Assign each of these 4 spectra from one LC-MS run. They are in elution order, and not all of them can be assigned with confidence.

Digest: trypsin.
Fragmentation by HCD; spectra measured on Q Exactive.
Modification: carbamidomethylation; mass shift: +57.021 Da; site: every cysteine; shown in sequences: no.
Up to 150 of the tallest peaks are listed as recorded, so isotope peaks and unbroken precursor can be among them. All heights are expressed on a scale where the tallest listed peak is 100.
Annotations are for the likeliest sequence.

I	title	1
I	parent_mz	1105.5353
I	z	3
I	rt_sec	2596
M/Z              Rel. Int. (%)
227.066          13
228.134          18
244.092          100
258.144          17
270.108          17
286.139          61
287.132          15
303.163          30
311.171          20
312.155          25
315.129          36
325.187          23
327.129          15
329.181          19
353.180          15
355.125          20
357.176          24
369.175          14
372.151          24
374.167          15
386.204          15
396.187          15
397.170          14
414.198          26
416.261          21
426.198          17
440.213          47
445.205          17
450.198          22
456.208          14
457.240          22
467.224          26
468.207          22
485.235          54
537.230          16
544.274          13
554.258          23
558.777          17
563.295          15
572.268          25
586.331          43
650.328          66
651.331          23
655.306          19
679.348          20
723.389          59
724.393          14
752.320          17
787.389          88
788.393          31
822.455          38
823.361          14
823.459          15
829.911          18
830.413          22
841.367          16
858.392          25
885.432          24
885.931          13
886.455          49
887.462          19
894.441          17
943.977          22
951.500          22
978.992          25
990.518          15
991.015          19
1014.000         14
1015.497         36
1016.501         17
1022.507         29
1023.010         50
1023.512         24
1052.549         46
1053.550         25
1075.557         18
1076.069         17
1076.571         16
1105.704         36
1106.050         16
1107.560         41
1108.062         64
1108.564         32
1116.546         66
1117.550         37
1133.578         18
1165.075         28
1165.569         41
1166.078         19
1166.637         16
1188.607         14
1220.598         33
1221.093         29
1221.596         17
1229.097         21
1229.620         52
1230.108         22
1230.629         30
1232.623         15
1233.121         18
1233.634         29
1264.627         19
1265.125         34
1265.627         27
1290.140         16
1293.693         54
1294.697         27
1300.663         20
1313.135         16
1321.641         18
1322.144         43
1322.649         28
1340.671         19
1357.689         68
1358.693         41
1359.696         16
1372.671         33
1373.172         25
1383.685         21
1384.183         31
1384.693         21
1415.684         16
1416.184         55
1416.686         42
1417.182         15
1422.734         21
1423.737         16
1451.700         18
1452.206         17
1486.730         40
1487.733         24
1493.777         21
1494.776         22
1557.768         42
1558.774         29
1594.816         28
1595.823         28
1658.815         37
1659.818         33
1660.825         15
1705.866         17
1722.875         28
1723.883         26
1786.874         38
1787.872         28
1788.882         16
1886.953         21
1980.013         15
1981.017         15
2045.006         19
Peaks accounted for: none
Top candidate: unassigned

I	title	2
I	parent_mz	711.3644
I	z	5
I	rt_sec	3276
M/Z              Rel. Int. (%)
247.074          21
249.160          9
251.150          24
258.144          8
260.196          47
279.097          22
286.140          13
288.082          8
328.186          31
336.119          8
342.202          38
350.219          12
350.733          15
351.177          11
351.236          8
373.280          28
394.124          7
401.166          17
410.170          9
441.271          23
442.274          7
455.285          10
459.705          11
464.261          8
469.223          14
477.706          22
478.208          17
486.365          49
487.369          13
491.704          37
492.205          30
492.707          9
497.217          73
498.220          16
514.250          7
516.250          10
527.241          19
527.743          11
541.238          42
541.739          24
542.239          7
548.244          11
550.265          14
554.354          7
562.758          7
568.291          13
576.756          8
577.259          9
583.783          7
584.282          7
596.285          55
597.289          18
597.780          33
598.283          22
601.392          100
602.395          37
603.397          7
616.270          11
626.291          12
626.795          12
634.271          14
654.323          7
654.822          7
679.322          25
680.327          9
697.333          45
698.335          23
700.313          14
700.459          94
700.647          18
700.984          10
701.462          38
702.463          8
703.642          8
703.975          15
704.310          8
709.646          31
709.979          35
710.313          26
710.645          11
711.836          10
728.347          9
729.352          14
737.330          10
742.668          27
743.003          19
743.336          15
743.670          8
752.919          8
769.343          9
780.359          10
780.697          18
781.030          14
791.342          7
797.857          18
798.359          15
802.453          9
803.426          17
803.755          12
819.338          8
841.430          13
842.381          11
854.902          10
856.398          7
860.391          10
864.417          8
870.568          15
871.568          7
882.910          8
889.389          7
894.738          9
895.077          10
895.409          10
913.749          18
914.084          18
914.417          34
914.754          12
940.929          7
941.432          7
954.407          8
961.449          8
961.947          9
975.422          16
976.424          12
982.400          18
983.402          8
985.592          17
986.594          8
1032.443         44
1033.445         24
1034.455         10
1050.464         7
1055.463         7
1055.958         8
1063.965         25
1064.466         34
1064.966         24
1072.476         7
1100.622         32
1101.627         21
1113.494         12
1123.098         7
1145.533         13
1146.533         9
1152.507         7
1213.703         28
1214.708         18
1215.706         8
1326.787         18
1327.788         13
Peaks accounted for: 247.074 -> b2, 251.150 -> IH internal, 260.196 -> y2, 279.097 -> YD internal, 286.140 -> DGL internal, 288.082 -> DDG internal, 328.186 -> LVD internal, 336.119 -> YDG internal, 342.202 -> LID internal, 350.219 -> IHV internal, 350.733 -> y6²⁺, 351.177 -> HVGG internal, 351.236 -> y6²⁺ M+1, 373.280 -> y3, 394.124 -> YDD internal, 401.166 -> IDDG internal, 441.271 -> VLID internal, 442.274 -> VLID internal M+1, 455.285 -> DLLI internal, 469.223 -> a4, 486.365 -> y4, 487.369 -> y4 M+1, 497.217 -> b4, 498.220 -> b4 M+1, 568.291 -> a5, 596.285 -> b5, 597.289 -> b5 M+1, 601.392 -> y5, 602.395 -> y5 M+1, 603.397 -> y5 M+2, 679.322 -> b6-H2O, 680.327 -> b6-H2O M+1, 697.333 -> b6, 698.335 -> b6 M+1, 700.459 -> y6, 701.462 -> y6 M+1, 702.463 -> y6 M+2, 709.646 -> b19³⁺, 709.979 -> b19³⁺ M+1, 710.313 -> b19³⁺ M+2, 710.645 -> b19³⁺ M+3, 742.668 -> b20³⁺, 743.003 -> b20³⁺ M+1, 743.336 -> b20³⁺ M+2, 743.670 -> b20³⁺ M+3, 780.359 -> b21³⁺, 780.697 -> b21³⁺ M+1, 781.030 -> b21³⁺ M+2, 842.381 -> b7-H2O, 856.398 -> b23³⁺, 860.391 -> b7, 870.568 -> y8, 871.568 -> y8 M+1, 894.738 -> b24³⁺, 895.077 -> b24³⁺ M+1, 895.409 -> b24³⁺ M+2, 913.749 -> b25³⁺, 914.084 -> b25³⁺ M+1, 914.417 -> b25³⁺ M+2, 914.754 -> b25³⁺ M+3, 975.422 -> b8, 976.424 -> b8 M+1, 985.592 -> y9, 986.594 -> y9 M+1, 1032.443 -> b9, 1033.445 -> b9 M+1, 1034.455 -> b9 M+2, 1063.965 -> b19²⁺, 1064.466 -> b19²⁺ M+1, 1064.966 -> b19²⁺ M+2, 1100.622 -> y10, 1101.627 -> y10 M+1, 1113.494 -> b20²⁺, 1145.533 -> b10, 1146.533 -> b10 M+1, 1213.703 -> y11, 1214.708 -> y11 M+1, 1215.706 -> y11 M+2, 1326.787 -> y12, 1327.788 -> y12 M+1
Top candidate: DMIHVTYDGLYDDTHVGGHVLIDDGLVDLLIK selected as M+1
Estimated probability: 99%

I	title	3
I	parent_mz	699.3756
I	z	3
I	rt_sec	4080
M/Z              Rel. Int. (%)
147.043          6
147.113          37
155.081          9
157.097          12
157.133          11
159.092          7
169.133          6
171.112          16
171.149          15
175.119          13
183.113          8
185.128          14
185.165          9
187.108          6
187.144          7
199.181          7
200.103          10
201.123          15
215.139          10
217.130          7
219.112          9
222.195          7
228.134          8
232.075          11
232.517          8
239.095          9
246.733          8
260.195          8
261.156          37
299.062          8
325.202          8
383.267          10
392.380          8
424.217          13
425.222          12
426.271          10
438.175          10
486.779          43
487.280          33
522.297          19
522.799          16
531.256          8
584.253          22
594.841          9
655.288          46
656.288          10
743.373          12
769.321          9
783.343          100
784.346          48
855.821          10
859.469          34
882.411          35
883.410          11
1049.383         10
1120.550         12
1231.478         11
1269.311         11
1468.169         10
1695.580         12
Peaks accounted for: 147.113 -> y1, 157.097 -> VG internal, 157.133 -> LA-CO internal, 171.112 -> b2, 185.128 -> LA internal, 200.103 -> GAA internal, 228.134 -> b3, 232.075 -> AC internal, 261.156 -> y2, 424.217 -> y3, 584.253 -> y4, 655.288 -> y5, 656.288 -> y5 M+1, 783.343 -> y7, 784.346 -> y7 M+1, 859.469 -> b9, 882.411 -> y8, 883.410 -> y8 M+1
Top candidate: VAGNSFIGILAAVVGAACYNK selected as M+1
Estimated probability: 99%

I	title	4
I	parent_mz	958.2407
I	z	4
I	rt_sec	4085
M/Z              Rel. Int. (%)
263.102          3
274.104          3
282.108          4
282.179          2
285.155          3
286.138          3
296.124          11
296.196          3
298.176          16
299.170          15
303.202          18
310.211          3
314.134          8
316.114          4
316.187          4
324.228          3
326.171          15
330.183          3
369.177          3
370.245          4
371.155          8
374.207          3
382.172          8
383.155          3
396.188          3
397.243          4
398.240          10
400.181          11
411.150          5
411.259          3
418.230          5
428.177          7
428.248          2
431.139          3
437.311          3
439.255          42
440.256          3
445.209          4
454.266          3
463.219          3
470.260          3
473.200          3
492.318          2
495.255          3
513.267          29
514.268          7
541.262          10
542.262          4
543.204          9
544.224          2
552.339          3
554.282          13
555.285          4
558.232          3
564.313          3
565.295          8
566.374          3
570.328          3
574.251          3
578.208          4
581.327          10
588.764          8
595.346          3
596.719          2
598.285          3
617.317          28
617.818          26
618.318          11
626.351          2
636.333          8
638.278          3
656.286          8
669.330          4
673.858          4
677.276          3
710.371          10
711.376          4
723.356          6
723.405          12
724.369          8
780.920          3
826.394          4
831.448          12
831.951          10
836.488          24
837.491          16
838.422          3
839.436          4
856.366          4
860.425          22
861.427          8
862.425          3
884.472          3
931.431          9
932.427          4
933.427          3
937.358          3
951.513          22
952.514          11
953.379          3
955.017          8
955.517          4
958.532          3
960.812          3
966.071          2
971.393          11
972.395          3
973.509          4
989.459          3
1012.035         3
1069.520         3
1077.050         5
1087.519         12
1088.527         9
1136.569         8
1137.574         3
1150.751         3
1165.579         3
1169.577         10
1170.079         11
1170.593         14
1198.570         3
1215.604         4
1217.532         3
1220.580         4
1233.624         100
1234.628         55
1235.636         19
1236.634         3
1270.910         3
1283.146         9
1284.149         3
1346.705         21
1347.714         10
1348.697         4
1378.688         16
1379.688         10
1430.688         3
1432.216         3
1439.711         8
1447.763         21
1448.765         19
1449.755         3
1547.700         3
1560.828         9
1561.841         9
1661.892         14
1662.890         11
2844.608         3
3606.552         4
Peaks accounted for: 263.102 -> DF internal, 274.104 -> SEG internal, 285.155 -> QGV internal, 296.124 -> PSE-H2O internal, 298.176 -> TLT-H2O internal, 299.170 -> b3, 303.202 -> y3, 314.134 -> PSE internal, 316.114 -> GEE internal, 316.187 -> TLT internal, 324.228 -> PIL internal, 326.171 -> DPI internal, 369.177 -> GVDP internal, 370.245 -> a4, 371.155 -> PSEG internal, 374.207 -> LPY internal, 398.240 -> b4, 400.181 -> QGVD internal, 418.230 -> y4, 428.177 -> PSEGG internal, 431.139 -> GEED internal, 439.255 -> DPIL internal, 440.256 -> DPIL internal M+1, 463.219 -> DFVT internal, 495.255 -> b5-H2O, 513.267 -> b5, 514.268 -> b5 M+1, 541.262 -> PSEGGL internal, 542.262 -> PSEGGL internal M+1, 565.295 -> y5, 617.317 -> y11²⁺, 617.818 -> y11²⁺ M+1, 618.318 -> y11²⁺ M+2, 636.333 -> y6, 673.858 -> y12²⁺, 723.356 -> y7, 723.405 -> b7, 780.920 -> y14²⁺, 831.448 -> y15²⁺, 831.951 -> y15²⁺ M+1, 836.488 -> b8, 837.491 -> b8 M+1, 860.425 -> y8, 861.427 -> y8 M+1, 862.425 -> y8 M+2, 951.513 -> b9, 952.514 -> b9 M+1, 973.509 -> y9, 1012.035 -> y18²⁺, 1136.569 -> y10, 1137.574 -> y10 M+1, 1169.577 -> y21²⁺, 1170.079 -> y21²⁺ M+1, 1215.604 -> y11-H2O, 1233.624 -> y11, 1234.628 -> y11 M+1, 1235.636 -> y11 M+2, 1236.634 -> y11 M+3, 1283.146 -> y24²⁺, 1346.705 -> y12, 1347.714 -> y12 M+1, 1378.688 -> b14, 1379.688 -> b14 M+1, 1430.688 -> y27-H2O²⁺, 1439.711 -> y27²⁺, 1447.763 -> y13, 1448.765 -> y13 M+1, 1560.828 -> y14, 1561.841 -> y14 M+1, 1661.892 -> y15, 1662.890 -> y15 M+1
Top candidate: IQGVDPILDPSEGGLGEEDFVTLTLPYLHSAFDGVK selected as M+1
Estimated probability: 99%